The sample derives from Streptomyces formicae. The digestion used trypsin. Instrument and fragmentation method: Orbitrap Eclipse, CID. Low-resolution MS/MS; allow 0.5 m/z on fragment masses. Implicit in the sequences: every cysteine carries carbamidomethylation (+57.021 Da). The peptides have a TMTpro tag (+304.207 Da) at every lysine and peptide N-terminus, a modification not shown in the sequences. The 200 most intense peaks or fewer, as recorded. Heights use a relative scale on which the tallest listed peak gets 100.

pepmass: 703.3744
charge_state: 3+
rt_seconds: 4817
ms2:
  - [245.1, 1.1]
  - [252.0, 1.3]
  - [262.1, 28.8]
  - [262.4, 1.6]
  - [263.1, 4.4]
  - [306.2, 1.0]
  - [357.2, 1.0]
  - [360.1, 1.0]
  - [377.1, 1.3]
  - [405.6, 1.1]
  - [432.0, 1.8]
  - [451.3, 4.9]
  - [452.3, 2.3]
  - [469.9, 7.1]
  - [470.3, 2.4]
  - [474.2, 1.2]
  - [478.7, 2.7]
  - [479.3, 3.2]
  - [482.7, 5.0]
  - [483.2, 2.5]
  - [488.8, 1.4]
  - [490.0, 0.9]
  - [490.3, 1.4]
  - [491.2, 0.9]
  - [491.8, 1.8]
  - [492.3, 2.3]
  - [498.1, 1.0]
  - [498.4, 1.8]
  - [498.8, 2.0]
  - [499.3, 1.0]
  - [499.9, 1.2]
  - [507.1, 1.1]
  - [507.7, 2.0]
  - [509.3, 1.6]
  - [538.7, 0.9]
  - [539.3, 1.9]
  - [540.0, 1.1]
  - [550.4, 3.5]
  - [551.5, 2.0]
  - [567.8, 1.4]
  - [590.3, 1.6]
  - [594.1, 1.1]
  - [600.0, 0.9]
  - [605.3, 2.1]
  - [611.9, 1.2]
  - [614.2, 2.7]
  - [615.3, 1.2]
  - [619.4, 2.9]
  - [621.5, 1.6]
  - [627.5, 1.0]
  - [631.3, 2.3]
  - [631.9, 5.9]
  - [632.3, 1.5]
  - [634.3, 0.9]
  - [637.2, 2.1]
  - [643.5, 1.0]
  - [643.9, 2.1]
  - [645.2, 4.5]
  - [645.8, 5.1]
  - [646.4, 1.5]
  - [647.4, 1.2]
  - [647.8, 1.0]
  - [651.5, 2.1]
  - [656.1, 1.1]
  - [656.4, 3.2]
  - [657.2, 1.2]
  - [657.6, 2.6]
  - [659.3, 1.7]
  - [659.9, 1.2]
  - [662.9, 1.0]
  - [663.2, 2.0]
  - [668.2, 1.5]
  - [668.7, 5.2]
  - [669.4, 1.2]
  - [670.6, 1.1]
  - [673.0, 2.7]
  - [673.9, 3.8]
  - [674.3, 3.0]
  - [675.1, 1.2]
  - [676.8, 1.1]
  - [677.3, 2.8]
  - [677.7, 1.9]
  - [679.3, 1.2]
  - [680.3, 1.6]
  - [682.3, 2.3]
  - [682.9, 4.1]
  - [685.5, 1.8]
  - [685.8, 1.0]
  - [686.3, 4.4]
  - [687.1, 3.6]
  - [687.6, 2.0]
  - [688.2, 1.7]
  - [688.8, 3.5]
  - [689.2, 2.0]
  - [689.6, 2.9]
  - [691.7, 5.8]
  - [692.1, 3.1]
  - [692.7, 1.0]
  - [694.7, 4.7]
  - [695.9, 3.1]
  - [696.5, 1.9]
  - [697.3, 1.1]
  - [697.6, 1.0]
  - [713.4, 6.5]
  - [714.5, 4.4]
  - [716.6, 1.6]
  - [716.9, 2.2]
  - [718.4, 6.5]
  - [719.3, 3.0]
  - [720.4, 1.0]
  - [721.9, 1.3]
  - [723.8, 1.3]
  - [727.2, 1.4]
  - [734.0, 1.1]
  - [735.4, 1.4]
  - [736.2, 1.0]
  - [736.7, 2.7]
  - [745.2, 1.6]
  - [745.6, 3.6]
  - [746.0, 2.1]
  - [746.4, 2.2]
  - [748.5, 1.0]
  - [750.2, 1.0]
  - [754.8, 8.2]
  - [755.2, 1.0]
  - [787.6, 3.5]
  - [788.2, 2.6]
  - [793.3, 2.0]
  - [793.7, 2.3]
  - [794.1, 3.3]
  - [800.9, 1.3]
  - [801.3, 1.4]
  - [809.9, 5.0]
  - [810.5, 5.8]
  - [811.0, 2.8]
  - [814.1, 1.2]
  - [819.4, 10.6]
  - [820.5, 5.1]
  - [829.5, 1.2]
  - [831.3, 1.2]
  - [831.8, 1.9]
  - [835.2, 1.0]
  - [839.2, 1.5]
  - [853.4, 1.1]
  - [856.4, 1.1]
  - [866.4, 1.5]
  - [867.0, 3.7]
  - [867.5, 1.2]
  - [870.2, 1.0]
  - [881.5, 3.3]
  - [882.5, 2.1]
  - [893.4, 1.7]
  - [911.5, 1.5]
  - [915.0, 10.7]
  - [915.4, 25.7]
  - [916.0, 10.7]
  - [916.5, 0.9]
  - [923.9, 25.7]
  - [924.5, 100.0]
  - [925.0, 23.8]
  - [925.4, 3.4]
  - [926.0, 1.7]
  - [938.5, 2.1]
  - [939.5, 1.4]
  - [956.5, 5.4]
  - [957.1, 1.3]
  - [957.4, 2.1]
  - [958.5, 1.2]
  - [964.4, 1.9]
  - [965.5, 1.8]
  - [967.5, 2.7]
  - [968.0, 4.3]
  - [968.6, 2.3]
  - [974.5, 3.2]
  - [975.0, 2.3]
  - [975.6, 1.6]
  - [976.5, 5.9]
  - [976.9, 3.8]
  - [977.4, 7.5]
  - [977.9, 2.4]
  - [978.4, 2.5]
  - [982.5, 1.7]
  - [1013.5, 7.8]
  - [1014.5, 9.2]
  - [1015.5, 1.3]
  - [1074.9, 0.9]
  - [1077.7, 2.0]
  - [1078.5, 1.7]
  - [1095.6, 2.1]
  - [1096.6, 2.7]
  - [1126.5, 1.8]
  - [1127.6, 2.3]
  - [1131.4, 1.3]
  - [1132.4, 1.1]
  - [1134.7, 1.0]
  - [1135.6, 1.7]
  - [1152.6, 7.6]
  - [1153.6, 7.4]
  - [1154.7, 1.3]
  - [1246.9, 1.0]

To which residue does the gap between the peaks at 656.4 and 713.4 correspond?
The difference is 57.0, which corresponds to glycine (G), residue mass 57.0.

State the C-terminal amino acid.
Arginine, R.

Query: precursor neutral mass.
2107.101 Da = 3 × (m/z − 1.00728).

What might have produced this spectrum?
FGFGPATLGHTVEIDSR
ID confidence: 99%

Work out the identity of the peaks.
y2 (262.1) | y8++ (478.7) | y5 (619.4) | b3 (656.4) | b3 13C (657.2) | b11++ (695.9) | b4 (713.4) | y6 (718.4) | y6 13C (719.3) | b5 (810.5) | y7 (819.4) | y7 13C (820.5) | b6 (881.5) | b6 13C (882.5) | b15-H2O++ (915.0) | b15++ (924.5) | y8 (956.5) | y9 (1013.5) | b8 (1095.6) | b9 (1152.6)

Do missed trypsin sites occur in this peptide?
Zero missed sites.

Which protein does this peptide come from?
Enhanced intracellular survival protein (KY5_3702, A0A291QA97), residues 127 to 143.

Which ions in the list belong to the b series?
b3, b4, b5, b6, b8, b9, b11 and b15.